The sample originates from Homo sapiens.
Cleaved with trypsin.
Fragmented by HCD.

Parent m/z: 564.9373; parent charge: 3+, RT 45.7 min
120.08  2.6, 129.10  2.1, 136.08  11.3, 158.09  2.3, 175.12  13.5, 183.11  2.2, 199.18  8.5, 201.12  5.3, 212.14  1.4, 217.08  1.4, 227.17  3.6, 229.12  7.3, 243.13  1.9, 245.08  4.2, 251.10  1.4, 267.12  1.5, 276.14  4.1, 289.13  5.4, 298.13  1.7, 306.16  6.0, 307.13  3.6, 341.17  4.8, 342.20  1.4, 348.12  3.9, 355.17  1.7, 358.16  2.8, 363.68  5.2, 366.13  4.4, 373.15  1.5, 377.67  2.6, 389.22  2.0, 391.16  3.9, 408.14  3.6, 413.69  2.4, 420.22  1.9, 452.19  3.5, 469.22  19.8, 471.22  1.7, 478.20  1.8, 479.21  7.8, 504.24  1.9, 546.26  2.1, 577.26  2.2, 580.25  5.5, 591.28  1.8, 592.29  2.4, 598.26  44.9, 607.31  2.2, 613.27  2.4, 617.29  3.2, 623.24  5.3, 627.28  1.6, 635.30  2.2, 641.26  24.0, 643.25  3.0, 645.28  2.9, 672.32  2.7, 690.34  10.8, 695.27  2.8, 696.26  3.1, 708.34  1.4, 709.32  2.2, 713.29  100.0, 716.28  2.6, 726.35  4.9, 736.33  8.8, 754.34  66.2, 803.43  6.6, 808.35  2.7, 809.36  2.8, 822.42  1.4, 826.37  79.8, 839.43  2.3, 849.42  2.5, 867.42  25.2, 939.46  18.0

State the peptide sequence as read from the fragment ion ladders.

The neutral mass is 1691.790 Da for the 3+ precursor at m/z 564.9373.

y ladder, read from the C-terminal end, beginning with water plus a proton (19.018):
y1 175.12: +156.10 = R
y2 306.16: +131.04 = M
y3 469.22: +163.06 = Y
y4 598.26: +129.04 = E
y5 713.29: +115.03 = D
y6 826.37: +113.08 = L/I
y7 939.46: +113.09 = L/I
The whole peptide (MH+) lies 753.34 above the last y ion, matching a gap that this step does not resolve

For the b series, read from the N-terminus and start from a proton (1.007):
b2 276.14: +275.13 = a gap consistent with F + Q, or K + M(+15.99)
b3 391.16: +115.02 = D
b4 478.20: +87.04 = S
b5 641.26: +163.06 = Y
b6 754.34: +113.08 = L/I
b7 867.42: +113.08 = L/I

Reading, N- to C-terminus: {275.13}DSYLLLDEYMR (unresolved stretches are given as masses). L is written for L/I.

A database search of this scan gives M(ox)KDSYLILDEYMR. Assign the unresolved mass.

- M(ox)K: calculated 275.130, observed 275.13
The whole peptide comes to 1691.790 Da, against 1691.790 measured.

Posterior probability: 0.99
Marked peaks: Y immonium at 136.08, y1-NH3+ at 158.09, y1+ at 175.12, LI-CO internal at 199.18, LD-CO internal at 201.12, b2-CH4SO+ at 212.14, DE-CO internal at 217.08, LI internal at 227.17, LD internal at 229.12, DE internal at 245.08, SY internal at 251.10, b2+ at 276.14, y2-NH3+ at 289.13, y2+ at 306.16, ILD internal at 342.20, DSY-H2O internal at 348.12, LDE internal at 358.16, DSY internal at 366.13, b3-H2O+ at 373.15, b6++ at 377.67, b3+ at 391.16, DEY internal at 408.14, y6++ at 413.69, y3-NH3+ at 452.19, y3+ at 469.22, b4+ at 478.20, DSYL internal at 479.21, b5-CH4SO+ at 577.26, y4-H2O+ at 580.25, y4+ at 598.26, a5+ at 613.27, b5-H2O+ at 623.24, b5+ at 641.26, b6-CH4SO+ at 690.34, y5-NH3+ at 696.26, y5+ at 713.29, a6+ at 726.35, b6-H2O+ at 736.33, b6+ at 754.34, b7-CH4SO+ at 803.43, y6+ at 826.37, a7+ at 839.43, b7-H2O+ at 849.42, b7+ at 867.42, y7+ at 939.46